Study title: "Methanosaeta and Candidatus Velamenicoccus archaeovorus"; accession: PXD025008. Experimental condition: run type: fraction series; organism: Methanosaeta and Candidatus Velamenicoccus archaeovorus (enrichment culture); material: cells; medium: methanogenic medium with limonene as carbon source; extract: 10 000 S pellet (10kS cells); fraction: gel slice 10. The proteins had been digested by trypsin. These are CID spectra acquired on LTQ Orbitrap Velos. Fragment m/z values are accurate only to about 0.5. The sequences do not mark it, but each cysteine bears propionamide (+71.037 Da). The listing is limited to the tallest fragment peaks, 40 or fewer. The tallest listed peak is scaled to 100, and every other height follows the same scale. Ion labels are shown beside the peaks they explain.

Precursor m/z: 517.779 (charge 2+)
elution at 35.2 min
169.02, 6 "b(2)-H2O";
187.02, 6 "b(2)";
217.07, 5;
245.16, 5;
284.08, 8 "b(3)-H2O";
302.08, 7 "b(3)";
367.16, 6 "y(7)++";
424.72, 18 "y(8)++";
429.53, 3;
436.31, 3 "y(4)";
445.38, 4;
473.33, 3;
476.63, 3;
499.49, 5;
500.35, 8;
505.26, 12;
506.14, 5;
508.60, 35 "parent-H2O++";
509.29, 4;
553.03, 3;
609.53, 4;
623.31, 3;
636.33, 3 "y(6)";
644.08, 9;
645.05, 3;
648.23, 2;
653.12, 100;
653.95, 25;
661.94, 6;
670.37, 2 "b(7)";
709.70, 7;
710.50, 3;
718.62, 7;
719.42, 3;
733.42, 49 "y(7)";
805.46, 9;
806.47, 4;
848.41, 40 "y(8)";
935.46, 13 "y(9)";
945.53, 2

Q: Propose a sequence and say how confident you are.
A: VSDPSLAFAK
Estimated confidence: secure

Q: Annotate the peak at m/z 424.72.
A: The ion y(8)++ accounts for m/z 424.72: the last 8 residues (DPSLAFAK), charge 2+.